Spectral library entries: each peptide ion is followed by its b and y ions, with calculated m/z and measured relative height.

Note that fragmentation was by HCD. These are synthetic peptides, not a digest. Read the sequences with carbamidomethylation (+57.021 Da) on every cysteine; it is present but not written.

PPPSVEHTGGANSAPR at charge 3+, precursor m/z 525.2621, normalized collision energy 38
175.119 27 y1
195.113 20 b2
272.172 16 y2
343.209 11 y3
430.241 14 y4
480.233 6 b10++
484.239 28 y10++
544.284 21 y5
598.294 8 y12++
607.309 26 b6
615.321 10 y6
616.289 5 b13++
641.810 22 y13++
672.342 28 y7
690.337 76 y14++
729.364 100 y8
738.863 48 y15++
744.367 9 b7
830.411 79 y9
967.470 36 y10
1096.513 16 y11
1282.613 9 y13

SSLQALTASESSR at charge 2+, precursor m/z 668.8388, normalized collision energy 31
175.071 6 b2
175.119 15 y1
262.151 3 y2
288.155 7 b3
349.183 11 y3
478.226 6 y4
487.251 21 b5
525.265 4 y10++
565.258 30 y5
600.335 7 b6
636.295 45 y6
737.342 100 y7
850.427 76 y8
921.464 80 y9
1049.522 24 y10

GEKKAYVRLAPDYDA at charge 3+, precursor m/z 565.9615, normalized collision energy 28
187.071 8 b2
205.082 33 y2
315.166 1 b3
368.145 2 y3
443.261 3 b4
466.769 2 b8++
514.298 2 b5
523.311 2 b9++
558.830 38 b10++
580.225 3 y5
607.356 3 b11++
664.870 100 b12++
677.362 1 b6
746.401 64 b13++
755.407 1 y13++
776.430 1 b7
803.915 58 b14++
932.531 1 b8
1116.652 3 b10

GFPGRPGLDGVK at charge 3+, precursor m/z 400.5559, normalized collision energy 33
147.113 78 y1
205.097 14 b2
246.181 7 y2
258.140 3 b5++
266.160 4 y5++
303.203 39 y3
343.198 1 y7++
418.230 7 y4
421.248 3 y8++
449.759 41 y9++
498.285 100 y10++
588.335 1 y6
685.388 12 y7
898.510 4 y9

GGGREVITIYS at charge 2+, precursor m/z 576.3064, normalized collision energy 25
106.050 3 y1
269.113 66 y2
328.173 1 b4
335.188 1 b7++
382.197 2 y3
385.711 11 b8++
442.253 13 b9++
457.215 1 b5
483.245 2 y4
523.785 5 b10++
547.796 2 y10++
556.284 4 b6
596.329 1 y5
669.368 15 b7
770.416 32 b8
883.500 100 b9
1046.563 4 b10

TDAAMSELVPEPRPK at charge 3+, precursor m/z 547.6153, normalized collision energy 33
147.113 2 y1
217.082 23 b2
244.166 1 y2
249.163 2 y4++
288.119 8 b3
359.156 6 b4
362.211 21 y6++
400.267 1 y3
411.745 2 y7++
490.197 5 b5
497.319 47 y4
532.809 1 y9++
576.325 1 y10++
577.229 1 b6
626.362 4 y5
641.845 1 y11++
677.363 2 y12++
699.340 1 b13++
706.271 8 b7
712.882 3 y13++
723.415 100 y6
770.395 1 y14++
819.355 3 b8
822.483 9 y7
935.567 4 y8
1064.610 1 y9
1151.642 3 y10
1282.682 1 y11

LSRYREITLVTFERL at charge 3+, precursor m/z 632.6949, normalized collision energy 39
132.102 32 y1
201.123 25 b2
288.203 40 y2
338.698 40 b5++
357.224 13 b3
403.219 38 b6++
417.246 13 y3
439.261 6 y7++
459.761 8 b7++
510.285 27 b8++
564.314 35 y4
566.827 36 b9++
616.362 35 b10++
665.362 100 y5
666.885 39 b11++
740.420 23 b12++
764.430 88 y6
770.430 8 y12++
804.941 38 b13++
805.432 30 b6
877.514 32 y7
978.562 39 y8
1091.646 9 y9
1220.688 9 y10

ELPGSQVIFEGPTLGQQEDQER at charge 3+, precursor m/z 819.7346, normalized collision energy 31
175.119 38 y1
243.134 22 b2
304.162 8 y2
432.220 21 y3
547.247 20 y4
650.810 20 y11++
676.290 27 y5
711.367 22 b7
804.348 31 y6
824.451 14 b8
932.407 12 y7
971.520 17 b9
987.482 11 y17++
989.428 100 y8
1100.562 9 b10
1102.512 22 y9
1300.613 15 y11
1357.634 14 y12

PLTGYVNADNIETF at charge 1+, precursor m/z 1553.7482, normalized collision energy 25
532.277 16 b5
631.345 36 b6
745.388 24 b7
816.425 35 b8
923.411 21 y8
931.452 61 b9
1045.495 32 b10
1158.579 100 b11
1287.622 44 b12
1343.611 11 y12
1388.669 37 b13

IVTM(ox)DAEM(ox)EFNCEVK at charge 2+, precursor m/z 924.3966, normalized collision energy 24
147.113 13 y1
213.160 16 b2
246.181 11 y2
314.207 9 b3
375.224 6 y3
461.243 5 b4
535.254 14 y4
536.726 1 y8++
576.270 9 b5
601.247 1 y9++
636.765 1 y10++
647.307 7 b6
649.297 23 y5
694.279 1 y11++
767.797 15 y12++
776.349 7 b7
796.366 19 y6
818.320 100 y13++
867.855 7 y14++
923.385 4 b8
925.408 20 y7
1052.427 5 b9
1072.444 24 y8
1199.496 4 b10
1201.486 27 y9
1272.524 19 y10
1313.539 3 b11
1387.550 28 y11
1473.569 2 b12
1534.586 8 y12
1602.612 2 b13
1635.634 12 y13
1701.680 2 b14
1734.702 1 y14

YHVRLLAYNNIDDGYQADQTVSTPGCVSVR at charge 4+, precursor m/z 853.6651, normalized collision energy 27
175.119 9 y1
301.130 8 b2
361.219 12 y3
387.700 37 y7++
427.256 5 b7++
565.809 20 b9++
622.830 32 b10++
677.340 7 y6
679.372 14 b11++
736.886 10 b12++
774.393 100 y7
782.467 5 b6
784.373 16 b20+++
794.399 7 b13++
822.910 20 b14++
853.504 12 b7
875.440 20 y8
904.442 21 b15++
962.472 84 y9
968.471 21 b16++
1003.990 18 b17++
1016.568 12 b8
1061.503 25 b18++
1061.541 25 y10
1125.532 6 b19++
1162.589 7 y11
1176.056 18 b20++
1244.653 5 b10

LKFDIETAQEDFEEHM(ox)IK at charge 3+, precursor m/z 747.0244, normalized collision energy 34
147.113 79 y1
242.186 100 b2
260.197 22 y2
389.255 43 b3
407.232 57 y3
424.232 12 b7++
475.226 21 y7++
504.282 51 b4
532.740 10 y8++
544.291 80 y4
617.366 25 b5
661.290 15 y10++
673.334 57 y5
696.809 11 y11++
719.348 10 b12++
746.408 36 b6
802.376 61 y6
811.854 10 y13++
847.456 21 b7
918.493 32 b8
925.909 18 y15++
949.445 58 y7
999.443 20 y16++
1064.472 69 y8
1193.514 70 y9
1290.621 12 b11
1321.573 31 y10
1392.610 27 y11
1493.658 21 y12
1622.700 10 y13

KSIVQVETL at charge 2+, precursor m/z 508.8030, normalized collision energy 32
132.102 60 y1
216.134 5 b2
233.150 100 y2
278.676 10 b5++
328.211 2 b6++
329.218 8 b3
362.192 3 y3
428.287 21 b4
443.256 14 b8++
556.345 40 b5
655.414 38 b6
784.456 45 b7
885.504 17 b8

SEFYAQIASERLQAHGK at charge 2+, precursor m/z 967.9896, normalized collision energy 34
147.113 13 y1
204.134 23 y2
217.082 100 b2
341.193 41 y3
364.150 89 b3
412.230 17 y4
527.214 17 b4
598.251 13 b5
704.886 10 y13++
786.418 9 y14++
809.474 19 y7
1025.549 38 y9
1096.586 89 y10
1209.670 65 y11
1337.728 49 y12
1408.766 44 y13
1523.749 12 b13
1571.829 11 y14
1594.786 14 b14